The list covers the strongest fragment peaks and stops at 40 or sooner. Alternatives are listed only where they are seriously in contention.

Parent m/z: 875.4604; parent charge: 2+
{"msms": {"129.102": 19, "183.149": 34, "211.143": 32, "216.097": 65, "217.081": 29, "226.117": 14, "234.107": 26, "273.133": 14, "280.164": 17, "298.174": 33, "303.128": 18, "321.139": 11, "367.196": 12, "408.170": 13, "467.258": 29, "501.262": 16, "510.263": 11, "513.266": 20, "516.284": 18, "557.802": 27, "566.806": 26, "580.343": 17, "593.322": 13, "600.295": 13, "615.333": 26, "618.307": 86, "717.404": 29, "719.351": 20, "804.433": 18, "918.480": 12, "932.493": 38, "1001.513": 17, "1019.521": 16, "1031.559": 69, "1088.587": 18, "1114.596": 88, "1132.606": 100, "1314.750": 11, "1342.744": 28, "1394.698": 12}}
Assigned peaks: y2 at 234.107; y3 at 321.139; y4 at 408.170; y6 at 618.307; y7 at 719.351; b2 at 211.143; b4 at 467.258; b5 at 580.343; b6 at 717.404; b7 at 804.433; b8 at 932.493; b9 at 1031.559; b9^2 at 516.284; b10 at 1132.606; b10^2 at 566.806; b11^2 at 615.333; b12 at 1342.744; y2-18 at 216.097; y2-17 at 217.081; y3-18 at 303.128; y6-18 at 600.295; b10-18 at 1114.596; b10-18^2 at 557.802; a2 at 183.149; a12 at 1314.750; int. PQ at 226.117; int. VTP-18 at 280.164; int. VTP at 298.174; int. PLSSQ at 513.266
ID: LPQQIHSQVTPLSSQS [0.99]
PTMs: none
Chemical formula: C75H124N22O26
Theoretical neutral mass: 1748.9057 Da
Error: +0.3 ppm
Intensity explained: 86%
Cleavages seen: 12 of 15
Protein's organism: Homo sapiens
Observed mass: 1748.906 Da

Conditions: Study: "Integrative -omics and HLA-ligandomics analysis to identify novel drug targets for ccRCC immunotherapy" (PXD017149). The sample is from Homo sapiens. Sample conditions: material: tumor tissue; clinical group: clear cell renal cell carcinoma; extract: HLA class II peptides (Tü39 and L243 immunoprecipitation). Measurement was carried out with no protease digestion. Recorded with HCD fragmentation (instrument: LTQ Orbitrap).